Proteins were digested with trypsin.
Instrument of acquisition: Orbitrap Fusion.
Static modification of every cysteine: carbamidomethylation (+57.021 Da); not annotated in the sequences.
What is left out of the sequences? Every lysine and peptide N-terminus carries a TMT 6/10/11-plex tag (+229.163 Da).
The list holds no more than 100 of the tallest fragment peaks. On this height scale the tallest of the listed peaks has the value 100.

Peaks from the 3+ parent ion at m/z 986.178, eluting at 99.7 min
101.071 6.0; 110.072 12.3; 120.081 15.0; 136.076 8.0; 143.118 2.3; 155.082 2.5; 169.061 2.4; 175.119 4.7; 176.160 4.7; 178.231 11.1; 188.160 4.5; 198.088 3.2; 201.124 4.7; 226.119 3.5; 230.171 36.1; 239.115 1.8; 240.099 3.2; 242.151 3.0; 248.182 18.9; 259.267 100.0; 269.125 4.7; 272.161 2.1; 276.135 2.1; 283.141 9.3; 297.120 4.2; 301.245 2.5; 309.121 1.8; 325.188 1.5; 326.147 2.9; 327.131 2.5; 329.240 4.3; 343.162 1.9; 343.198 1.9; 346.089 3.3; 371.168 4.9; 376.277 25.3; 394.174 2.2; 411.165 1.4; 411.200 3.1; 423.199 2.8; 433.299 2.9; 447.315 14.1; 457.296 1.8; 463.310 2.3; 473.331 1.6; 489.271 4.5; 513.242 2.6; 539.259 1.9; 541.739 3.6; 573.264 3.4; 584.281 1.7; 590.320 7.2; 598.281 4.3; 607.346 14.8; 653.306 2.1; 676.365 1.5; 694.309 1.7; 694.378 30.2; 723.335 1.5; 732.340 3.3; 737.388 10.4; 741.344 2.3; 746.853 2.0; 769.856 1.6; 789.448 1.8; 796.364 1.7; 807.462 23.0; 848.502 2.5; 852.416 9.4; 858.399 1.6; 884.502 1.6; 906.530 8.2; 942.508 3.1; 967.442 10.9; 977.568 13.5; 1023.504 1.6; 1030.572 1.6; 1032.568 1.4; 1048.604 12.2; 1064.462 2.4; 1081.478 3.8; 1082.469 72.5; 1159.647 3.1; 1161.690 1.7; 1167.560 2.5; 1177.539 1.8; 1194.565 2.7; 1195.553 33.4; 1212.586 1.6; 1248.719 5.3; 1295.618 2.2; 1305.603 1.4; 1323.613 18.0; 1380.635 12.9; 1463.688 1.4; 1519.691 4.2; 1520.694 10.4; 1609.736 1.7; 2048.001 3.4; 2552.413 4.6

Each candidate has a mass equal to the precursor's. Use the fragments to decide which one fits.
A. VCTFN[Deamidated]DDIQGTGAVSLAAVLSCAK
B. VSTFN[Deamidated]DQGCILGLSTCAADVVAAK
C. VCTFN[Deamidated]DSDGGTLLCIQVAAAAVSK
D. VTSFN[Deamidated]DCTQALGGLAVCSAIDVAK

Option A. The matched b and y ions number 21 for A, 3 for B, 8 for C and 3 for D.

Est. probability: 99%
Peak labels: 101.071: imm. Q, 120.081: imm. F, 201.124: internal SL, 230.171: intact tag, 242.151: internal IQ, 272.161: internal SLA, 301.245: a1, 329.240: b1, 343.198: internal SLAA, 346.089: internal N[Deamidated]DD, 376.277: y1, 447.315: y2, 489.271: b2, 590.320: b3, 607.346: y3, 676.365: y4-H2O, 694.378: y4, 737.388: b4, 789.448: y5-H2O, 807.462: y5, 852.416: b5, 906.530: y6, 967.442: b6, 977.568: y7, 1048.604: y8, 1064.462: b7-H2O, 1082.469: b7, 1161.690: y9, 1167.560: a8, 1177.539: b8-H2O, 1195.553: b8, 1248.719: y10, 1295.618: a9, 1305.603: b9-H2O, 1323.613: b9, 1380.635: b10, 1520.694: b12-H2O, 1609.736: b13